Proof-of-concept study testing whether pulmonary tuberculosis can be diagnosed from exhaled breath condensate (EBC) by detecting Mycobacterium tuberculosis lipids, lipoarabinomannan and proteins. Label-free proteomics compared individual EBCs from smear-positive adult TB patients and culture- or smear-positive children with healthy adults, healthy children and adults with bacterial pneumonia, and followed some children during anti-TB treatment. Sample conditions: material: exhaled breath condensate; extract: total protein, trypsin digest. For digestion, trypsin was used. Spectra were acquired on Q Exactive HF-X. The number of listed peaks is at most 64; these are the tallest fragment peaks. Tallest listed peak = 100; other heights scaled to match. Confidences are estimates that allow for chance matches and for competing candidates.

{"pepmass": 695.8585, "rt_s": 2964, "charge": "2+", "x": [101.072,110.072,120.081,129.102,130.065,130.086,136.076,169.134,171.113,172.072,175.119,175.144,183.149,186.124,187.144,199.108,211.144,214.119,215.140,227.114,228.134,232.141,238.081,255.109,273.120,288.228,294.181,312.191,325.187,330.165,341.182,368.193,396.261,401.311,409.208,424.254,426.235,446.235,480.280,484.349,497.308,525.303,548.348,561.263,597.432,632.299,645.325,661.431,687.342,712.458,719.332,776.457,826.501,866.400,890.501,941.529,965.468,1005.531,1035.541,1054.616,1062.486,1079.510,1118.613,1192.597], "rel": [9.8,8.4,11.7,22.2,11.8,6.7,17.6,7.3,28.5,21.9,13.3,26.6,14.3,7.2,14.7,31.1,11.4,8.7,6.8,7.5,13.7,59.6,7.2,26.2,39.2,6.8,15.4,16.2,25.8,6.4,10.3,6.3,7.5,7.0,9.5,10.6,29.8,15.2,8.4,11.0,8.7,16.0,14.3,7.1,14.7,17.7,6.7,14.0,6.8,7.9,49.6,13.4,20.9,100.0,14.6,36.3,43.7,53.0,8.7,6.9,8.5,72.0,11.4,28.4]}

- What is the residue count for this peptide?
  Number of residues: 13.

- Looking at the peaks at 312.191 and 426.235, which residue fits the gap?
  Measured gap 114.044 versus residue mass 114.043: a match to asparagine (N).

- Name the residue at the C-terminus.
  Arginine, i.e. R.

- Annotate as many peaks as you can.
  y1 = 175.119; y2 = 232.141; y4 = 446.235; y5 = 561.263; y6 = 632.299; y7 = 719.332; y8 = 866.400; y9 = 965.468; y10 = 1079.510; y11 = 1192.597; y12^2 = 645.325; b2 = 199.108; b3 = 312.191; b4 = 426.235; b5 = 525.303; y10-17 = 1062.486; b3-18 = 294.181; b4-17 = 409.208; a2 = 171.113; a5 = 497.308; precursor-17^2 = 687.342; internal-PL-28 = 183.149; internal-NV-28 = 186.124; internal-PL = 211.144; internal-NV = 214.119; internal-LN = 228.134; internal-PLN = 325.187; internal-PLNV = 424.254; imm(F) = 120.081

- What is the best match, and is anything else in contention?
  TPLNVFSADVDGR (high, 90%)

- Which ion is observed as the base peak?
  That peak, m/z 866.400, is y8: the last 8 residues (FSADVDGR), charge 1+.